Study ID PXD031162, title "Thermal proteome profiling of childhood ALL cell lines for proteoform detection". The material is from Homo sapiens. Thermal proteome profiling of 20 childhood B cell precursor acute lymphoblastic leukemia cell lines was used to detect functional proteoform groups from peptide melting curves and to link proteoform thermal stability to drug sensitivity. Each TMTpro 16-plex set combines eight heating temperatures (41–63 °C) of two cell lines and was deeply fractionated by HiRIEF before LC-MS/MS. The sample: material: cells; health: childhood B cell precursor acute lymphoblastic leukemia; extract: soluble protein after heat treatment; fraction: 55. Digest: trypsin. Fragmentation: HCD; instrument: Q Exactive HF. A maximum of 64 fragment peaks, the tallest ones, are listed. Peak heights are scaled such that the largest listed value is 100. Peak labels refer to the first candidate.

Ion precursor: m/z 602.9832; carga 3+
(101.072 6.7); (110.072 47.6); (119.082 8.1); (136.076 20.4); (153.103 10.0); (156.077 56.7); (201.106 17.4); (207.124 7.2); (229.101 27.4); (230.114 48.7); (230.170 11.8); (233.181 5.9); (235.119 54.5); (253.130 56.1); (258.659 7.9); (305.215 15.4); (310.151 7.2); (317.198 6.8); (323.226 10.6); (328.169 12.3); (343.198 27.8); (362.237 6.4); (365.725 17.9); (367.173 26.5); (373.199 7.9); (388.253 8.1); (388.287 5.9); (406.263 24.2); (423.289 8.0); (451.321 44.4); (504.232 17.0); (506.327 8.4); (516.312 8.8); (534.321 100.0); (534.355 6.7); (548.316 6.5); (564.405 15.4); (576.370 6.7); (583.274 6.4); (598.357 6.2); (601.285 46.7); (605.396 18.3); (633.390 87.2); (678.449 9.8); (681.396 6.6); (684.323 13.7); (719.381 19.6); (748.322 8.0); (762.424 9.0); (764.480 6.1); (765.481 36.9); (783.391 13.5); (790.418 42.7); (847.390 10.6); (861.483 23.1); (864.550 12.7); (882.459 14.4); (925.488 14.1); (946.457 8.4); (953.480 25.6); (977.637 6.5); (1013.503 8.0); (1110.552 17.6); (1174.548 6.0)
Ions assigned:
ion	m/z
y1	156.077
y2	253.130
y3	310.151
y4	367.173
y5	504.232
y6	601.285
y7	748.322
y8	847.390
y9	946.457
y11	1174.548
b1	406.263
b2	534.321
b3	633.390
b5	861.483
y2-H2O	235.119
y7-CH4SO	684.323
y8-CH4SO	783.391
y9-CH4SO	882.459
y10-CH4SO	1013.503
y11-CH4SO	1110.552
b2-H2O	516.312
a2	506.327
a3	605.396
internal PM-CO	201.106
internal PM	229.101
internal VPM	328.169
Q immonium	101.072
H immonium	110.072
tag ion	305.215
First choice: (tmtpro)-TQVPMVVM(ox)PHGGPH
Estimated probability: 99%
Alternative assignments: n/a
Modified residues: a TMTpro tag on the N-terminus and oxidation on M8 | Elemental formula: C73[13C]7H128N20[15N]2O21S2 | Calculated mass: 1805.9241 Da | Precursor mass error: +2.0 ppm | Share of listed intensity explained: 60% | Bond coverage: 12 of 13 | Protein's organism: Homo sapiens